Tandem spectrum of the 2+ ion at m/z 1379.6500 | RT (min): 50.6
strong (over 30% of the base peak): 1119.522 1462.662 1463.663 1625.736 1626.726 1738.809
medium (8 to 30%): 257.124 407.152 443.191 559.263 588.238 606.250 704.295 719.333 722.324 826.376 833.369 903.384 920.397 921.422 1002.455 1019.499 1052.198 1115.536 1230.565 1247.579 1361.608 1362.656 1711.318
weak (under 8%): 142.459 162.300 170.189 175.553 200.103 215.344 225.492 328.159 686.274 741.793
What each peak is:
559.26,y4
722.32,y5 +Y
921.42,y7 +AQ
1119.52,y9 +PT
1247.58,y10 +Q
1361.61,y11 +N
1462.66,y12 +T
1625.74,y13 +Y
1738.81,y14 +I
200.10,b2 +AQ
328.16,b3 +Q
443.19,b4 +D
606.25,b5 +Y
719.33,b6 +L
833.37,b7 +N
920.40,b8 +S
1019.50,b9 +V
1230.57,y10-NH3
588.24,b5-H2O
903.38,b8-NH3
1002.46,b9-NH3
1115.54,b10-NH3
257.12,internal-QQ
407.15,internal-QDY
1463.66,y12 M+1
1626.73,y13 M+1
Leading candidate: AQQDYLNSVIYTNQPTAQYHQQF via the M+1 peak
Confidence: probable, 85%
Lower-ranked matches: AQQDYLN(deam)SVIYTNQPTAQYHQQF - outside chance, 5%
A deamidated peptide is hard to tell from a heavier isotope of the unmodified one.
Calculated monoisotopic mass: 2756.2831 Da
Share of listed intensity explained: 86%
Bond coverage: 16 of 22
Organism: Homo sapiens
Order not shown by the fragments: A1-Q2, P15-T16, A17-Q18, H20-F23

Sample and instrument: organism=Homo sapiens. Precursors were fragmented using HCD.